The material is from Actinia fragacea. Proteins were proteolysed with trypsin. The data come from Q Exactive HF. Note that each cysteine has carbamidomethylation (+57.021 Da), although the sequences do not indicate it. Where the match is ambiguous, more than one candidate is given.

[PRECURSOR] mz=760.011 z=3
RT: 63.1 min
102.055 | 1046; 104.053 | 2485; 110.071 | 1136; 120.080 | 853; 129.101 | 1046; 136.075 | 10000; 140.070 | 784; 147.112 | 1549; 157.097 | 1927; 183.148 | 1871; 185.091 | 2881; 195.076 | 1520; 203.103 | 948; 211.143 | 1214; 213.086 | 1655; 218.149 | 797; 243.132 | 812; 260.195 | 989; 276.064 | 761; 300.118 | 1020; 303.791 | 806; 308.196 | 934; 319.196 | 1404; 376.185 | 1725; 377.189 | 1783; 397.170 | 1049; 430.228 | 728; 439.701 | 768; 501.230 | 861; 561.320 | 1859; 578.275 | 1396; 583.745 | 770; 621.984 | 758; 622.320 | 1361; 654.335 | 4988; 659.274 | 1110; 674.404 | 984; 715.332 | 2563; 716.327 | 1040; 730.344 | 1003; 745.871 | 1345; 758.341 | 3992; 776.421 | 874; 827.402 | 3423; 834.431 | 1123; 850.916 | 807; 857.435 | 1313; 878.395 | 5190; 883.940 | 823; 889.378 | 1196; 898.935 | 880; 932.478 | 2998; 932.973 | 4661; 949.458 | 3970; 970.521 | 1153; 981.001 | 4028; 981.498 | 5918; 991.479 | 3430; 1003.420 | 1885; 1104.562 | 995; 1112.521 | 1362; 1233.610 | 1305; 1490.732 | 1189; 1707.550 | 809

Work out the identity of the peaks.
147.112 is y1, 218.149 is y2, 319.196 is y3, 561.320 is y5, 674.404 is y6, 834.431 is y7, 949.458 is y8, 1112.521 is y9, 659.274 is b6, 758.341 is b7, 889.378 is b8, 1003.420 is b9, 583.745 is b10(2+), 129.101 is y1-H2O, 430.228 is y4-H2O, 730.344 is a7, 102.055 is imm. E, 104.053 is imm. M, 110.071 is imm. H, 120.080 is imm. F, 136.075 is imm. Y

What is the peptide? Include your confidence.
SFSHEAVMNYYDCILETAK (confident, 99%)